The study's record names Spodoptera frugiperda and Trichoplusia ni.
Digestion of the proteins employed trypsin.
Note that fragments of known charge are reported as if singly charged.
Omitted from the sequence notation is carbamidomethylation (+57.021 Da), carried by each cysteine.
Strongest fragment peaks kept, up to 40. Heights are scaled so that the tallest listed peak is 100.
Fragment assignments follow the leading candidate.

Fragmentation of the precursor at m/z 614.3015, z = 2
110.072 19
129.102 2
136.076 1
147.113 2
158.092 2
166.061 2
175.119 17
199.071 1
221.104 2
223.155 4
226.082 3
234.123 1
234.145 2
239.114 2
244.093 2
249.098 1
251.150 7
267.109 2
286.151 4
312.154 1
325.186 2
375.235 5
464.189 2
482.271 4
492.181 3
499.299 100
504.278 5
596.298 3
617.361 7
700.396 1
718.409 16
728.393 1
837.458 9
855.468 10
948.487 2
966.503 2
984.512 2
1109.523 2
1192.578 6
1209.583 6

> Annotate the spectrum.
110.072 → imm. H
158.092 → y1-NH3
175.119 → y1
226.082 → b2-H2O
244.093 → b2
375.235 → y3
492.181 → b4-H2O
504.278 → y4
617.361 → y5
700.396 → y6-H2O
718.409 → y6
837.458 → y7-H2O
855.468 → y7
966.503 → y8-H2O
984.512 → y8

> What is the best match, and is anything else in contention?
ENEHTIESLR
ID confidence: confident
Runners-up: nothing close

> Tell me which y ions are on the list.
y1, y3, y4, y5, y6, y7 and y8.